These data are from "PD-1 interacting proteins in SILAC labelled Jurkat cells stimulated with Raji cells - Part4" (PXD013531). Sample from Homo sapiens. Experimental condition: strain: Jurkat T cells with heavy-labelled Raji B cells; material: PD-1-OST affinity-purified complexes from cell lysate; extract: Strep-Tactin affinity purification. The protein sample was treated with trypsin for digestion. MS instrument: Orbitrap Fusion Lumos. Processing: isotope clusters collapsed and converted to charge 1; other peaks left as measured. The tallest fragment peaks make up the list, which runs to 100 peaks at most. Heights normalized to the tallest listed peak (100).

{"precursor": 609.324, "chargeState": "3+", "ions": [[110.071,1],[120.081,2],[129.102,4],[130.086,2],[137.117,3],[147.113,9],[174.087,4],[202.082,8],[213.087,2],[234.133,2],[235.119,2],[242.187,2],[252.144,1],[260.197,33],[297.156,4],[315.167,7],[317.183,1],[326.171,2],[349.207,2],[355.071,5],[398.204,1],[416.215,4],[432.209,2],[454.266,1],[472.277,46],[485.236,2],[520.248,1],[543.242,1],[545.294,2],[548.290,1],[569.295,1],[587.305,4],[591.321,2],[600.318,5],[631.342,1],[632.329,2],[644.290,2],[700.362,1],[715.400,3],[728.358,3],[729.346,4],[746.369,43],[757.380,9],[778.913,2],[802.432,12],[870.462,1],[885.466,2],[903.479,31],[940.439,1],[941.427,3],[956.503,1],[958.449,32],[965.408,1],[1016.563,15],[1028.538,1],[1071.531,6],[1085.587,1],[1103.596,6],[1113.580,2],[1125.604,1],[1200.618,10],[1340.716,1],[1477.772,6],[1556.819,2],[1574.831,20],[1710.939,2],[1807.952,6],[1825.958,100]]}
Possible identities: {"DK(+8.01)PHVNVGTIGHVDHGK(+8.01)": "90%"}
From protein: Elongation factor Tu, mitochondrial (TUFM, P49411)
Protein's organism: Homo sapiens
Order not fixed by the main ion series: P3-H4, V5-V7, G8-T9, H12-D14, H15-K17
Annotation: 349.207 is y3; 700.362 is y6; 757.380 is y7; 870.462 is y8; 1028.538 is y10; 1340.716 is y13; 1574.831 is y15; 1710.939 is y16; 252.144 is b2; 956.503 is b9; 1477.772 is b14; 137.117 is y1-H2O; 545.294 is y5-H2O; 1556.819 is y15-H2O; 778.913 is y15-H2O^2; 234.133 is b2-H2O; 235.119 is b2-NH3; 1825.958 is p; 110.071 is H immonium